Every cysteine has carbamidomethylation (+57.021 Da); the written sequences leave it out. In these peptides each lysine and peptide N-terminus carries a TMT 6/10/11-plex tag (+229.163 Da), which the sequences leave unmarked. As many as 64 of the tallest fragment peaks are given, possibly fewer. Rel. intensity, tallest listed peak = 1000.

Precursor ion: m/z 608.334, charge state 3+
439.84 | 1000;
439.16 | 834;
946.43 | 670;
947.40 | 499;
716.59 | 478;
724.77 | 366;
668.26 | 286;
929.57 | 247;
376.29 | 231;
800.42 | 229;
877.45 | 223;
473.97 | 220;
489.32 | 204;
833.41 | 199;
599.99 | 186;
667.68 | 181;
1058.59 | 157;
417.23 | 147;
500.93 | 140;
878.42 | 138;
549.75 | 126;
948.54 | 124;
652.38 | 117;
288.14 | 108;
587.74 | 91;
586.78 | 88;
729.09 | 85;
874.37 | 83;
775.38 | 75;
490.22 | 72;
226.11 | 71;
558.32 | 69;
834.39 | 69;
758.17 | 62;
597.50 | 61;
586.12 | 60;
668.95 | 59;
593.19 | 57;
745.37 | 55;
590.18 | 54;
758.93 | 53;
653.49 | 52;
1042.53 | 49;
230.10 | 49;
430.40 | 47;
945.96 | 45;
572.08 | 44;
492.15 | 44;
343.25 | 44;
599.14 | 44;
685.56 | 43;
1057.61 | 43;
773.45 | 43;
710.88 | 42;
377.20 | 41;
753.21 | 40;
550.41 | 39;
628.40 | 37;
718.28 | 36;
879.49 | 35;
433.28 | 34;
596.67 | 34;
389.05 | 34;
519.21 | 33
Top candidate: MDNGEGLPQYIK
Assignment confidence: 99%
PTMs: only the fixed ones | Elemental formula: C75[13C]8H133N17[15N]2O24S | Matched intensity: 49% | Bond coverage: 6 of 11 | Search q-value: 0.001 | Protein: Fumarate hydratase class I, aerobic (fumA, Q8X4P8) | Position in protein: 404-415 | Species: Escherichia coli | Measured neutral mass: 1821.980 Da
Assigned peaks: y(1) = 376.29, y(1) 13C = 377.20, b(6)²⁺ = 417.23, y(5)²⁺ = 439.16, b(7)²⁺ = 473.97, y(2) = 489.32, y(2) 13C = 490.22, b(9)²⁺ = 586.78, b(3) = 590.18, y(3) = 652.38, y(3) 13C = 653.49, b(10)²⁺ = 668.26, b(11)²⁺ = 724.77, b(6) = 833.41, b(6) 13C = 834.39, y(5) = 877.45, y(5) 13C = 878.42, b(7) = 946.43, b(7) 13C = 947.40

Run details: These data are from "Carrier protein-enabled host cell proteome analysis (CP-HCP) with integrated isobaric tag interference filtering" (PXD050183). The sample was prepared from Escherichia coli. The digesting enzyme was trypsin. Peptides were fragmented with CID and the spectra were recorded on Orbitrap Fusion. The fragment scans are low resolution (about ±0.5 m/z).